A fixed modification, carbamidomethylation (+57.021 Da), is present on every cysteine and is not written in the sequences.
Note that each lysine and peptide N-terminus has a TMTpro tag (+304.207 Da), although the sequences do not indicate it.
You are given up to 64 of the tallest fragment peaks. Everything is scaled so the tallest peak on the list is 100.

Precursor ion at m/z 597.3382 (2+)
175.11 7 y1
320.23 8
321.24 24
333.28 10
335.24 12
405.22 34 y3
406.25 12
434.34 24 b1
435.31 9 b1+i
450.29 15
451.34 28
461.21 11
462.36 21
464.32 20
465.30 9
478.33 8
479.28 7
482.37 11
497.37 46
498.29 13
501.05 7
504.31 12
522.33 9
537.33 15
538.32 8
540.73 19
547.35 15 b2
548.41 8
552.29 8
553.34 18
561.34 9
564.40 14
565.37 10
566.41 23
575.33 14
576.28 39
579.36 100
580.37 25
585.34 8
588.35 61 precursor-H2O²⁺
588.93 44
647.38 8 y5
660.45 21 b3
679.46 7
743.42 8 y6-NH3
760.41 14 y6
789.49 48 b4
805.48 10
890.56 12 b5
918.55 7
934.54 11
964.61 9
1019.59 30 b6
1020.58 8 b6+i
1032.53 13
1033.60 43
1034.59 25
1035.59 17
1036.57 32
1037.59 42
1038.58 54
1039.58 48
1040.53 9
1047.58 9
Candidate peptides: {"ELLETER": "50%", "EILETER": "50%"}
I/L variants: identical fragment masses.

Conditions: Sample from Homo sapiens. The sample: strain: Ramos; material: cells; extract: streptavidin enrichment of probe-labelled proteins (protein-directed ABPP); method: TMT multiplex, MS3, Orbitrap; multiplexed conditions: DMSO or competitors FWG-1A, FWG-1B, FWG-2A, FWG-2B (50 µM, 3 h) followed by alkyne probes FWG-3A, FWG-3B, FWG-4A, FWG-4B (10 µM, 1 h); fraction: 03. Proteolysis: trypsin. The fragmentation method was CID. Fragments were measured at unit resolution, so match them within 0.5 m/z.